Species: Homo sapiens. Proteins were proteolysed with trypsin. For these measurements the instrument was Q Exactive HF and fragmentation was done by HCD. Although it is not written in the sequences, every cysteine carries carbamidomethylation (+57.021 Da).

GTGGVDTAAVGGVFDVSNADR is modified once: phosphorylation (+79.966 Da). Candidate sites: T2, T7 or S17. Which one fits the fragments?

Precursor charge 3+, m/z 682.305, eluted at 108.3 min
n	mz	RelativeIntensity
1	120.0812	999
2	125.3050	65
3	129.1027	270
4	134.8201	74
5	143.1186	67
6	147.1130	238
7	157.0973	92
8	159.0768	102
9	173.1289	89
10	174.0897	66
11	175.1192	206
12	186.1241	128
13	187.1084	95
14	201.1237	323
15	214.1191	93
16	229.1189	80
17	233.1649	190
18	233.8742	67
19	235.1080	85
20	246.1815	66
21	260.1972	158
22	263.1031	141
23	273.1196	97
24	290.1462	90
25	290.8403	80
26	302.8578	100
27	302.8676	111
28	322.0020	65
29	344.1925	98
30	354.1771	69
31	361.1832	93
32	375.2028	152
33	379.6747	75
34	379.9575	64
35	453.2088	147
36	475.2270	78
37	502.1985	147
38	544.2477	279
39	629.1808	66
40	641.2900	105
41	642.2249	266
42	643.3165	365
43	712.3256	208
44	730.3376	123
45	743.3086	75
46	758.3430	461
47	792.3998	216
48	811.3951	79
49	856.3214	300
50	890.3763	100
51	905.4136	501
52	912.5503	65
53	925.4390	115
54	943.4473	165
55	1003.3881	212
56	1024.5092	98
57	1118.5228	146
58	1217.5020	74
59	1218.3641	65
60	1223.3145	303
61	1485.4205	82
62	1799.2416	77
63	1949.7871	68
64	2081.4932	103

The residue carrying it is S17: GTGGVDTAAVGGVFDVS[Phospho]NADR. y5+ at 642.2249, y7+ at 856.3214 and y8+ at 1003.3881 can be explained by S17 but not by T7. S17, not T2, is consistent with y5+ at 642.2249, y7+ at 856.3214 and y8+ at 1003.3881.

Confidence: 0.99
Peak labels: 120.0812: immonium F, 129.1027: internal GV-CO, 157.0973: internal GV, 159.0768: b2+, 175.1192: y1+, 214.1191: internal GGV, 235.1080: internal FD-CO, 263.1031: internal FD, 273.1196: b4+, 290.1462: y2+, 354.1771: b5-H2O+, 361.1832: y3+, 379.6747: y7-H3PO4++, 453.2088: y8-H3PO4++, 475.2270: y4+, 502.1985: y8++, 544.2477: y5-H3PO4+, 641.2900: b8-H2O+, 642.2249: y5+, 643.3165: y6-H3PO4+, 712.3256: b9-H2O+, 730.3376: b9+, 758.3430: y7-H3PO4+, 811.3951: b10-H2O+, 856.3214: y7+, 905.4136: y8-H3PO4+, 925.4390: b12-H2O+, 943.4473: b12+, 1003.3881: y8+, 1024.5092: b13-H2O+, 1118.5228: y11-H3PO4+